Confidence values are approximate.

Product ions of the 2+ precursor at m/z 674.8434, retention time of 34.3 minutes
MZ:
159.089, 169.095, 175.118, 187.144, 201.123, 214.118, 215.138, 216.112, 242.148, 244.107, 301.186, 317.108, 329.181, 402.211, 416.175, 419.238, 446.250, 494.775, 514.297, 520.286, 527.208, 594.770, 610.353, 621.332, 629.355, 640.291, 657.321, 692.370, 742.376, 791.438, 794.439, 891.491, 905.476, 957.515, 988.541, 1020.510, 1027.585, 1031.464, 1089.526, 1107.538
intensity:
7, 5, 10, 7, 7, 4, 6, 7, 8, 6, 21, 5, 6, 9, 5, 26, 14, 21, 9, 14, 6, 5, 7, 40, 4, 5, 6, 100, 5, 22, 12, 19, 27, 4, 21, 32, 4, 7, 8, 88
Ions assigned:
ion	m/z
y1+ +R	175.12
y3+ +PF	419.24
y4+ +T	520.29
y5+ +T	621.33
y6+ +A	692.37
y7+ +V	791.44
y8+ +N	905.48
y9+ +D	1020.51
y10+ +S	1107.54
b3+ +GAI	242.15
b4+ +S	329.18
b7+ +DNV	657.32
y3-NH3+	402.21
y10-H2O+	1089.53
b7-NH3+	640.29
a4+	301.19
int IS	201.12
int NV	214.12
int SDN	317.11
int SDNV	416.18
Best candidate: GAISDNVATTPFR
Assignment confidence: near certain, 99%
Could also be: none in contention
Mods: none
Chemical formula: C58H93N17O20
Calculated monoisotopic mass: 1347.6783 Da
Precursor error: -4.5 ppm
Bond coverage: 9 of 12
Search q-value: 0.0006
Species: Arabidopsis thaliana
Precursor neutral mass: 1347.672 Da
Order taken from the database: G1-I3, P11-F12

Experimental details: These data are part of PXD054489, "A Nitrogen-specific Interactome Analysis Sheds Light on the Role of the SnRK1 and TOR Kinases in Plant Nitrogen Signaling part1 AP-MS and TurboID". The sample originates from Arabidopsis thaliana. Sample conditions: strain: PSB-D cell culture; material: cell suspension culture cells. The peptides result from digestion with trypsin. The mass spectrometer was Q Exactive.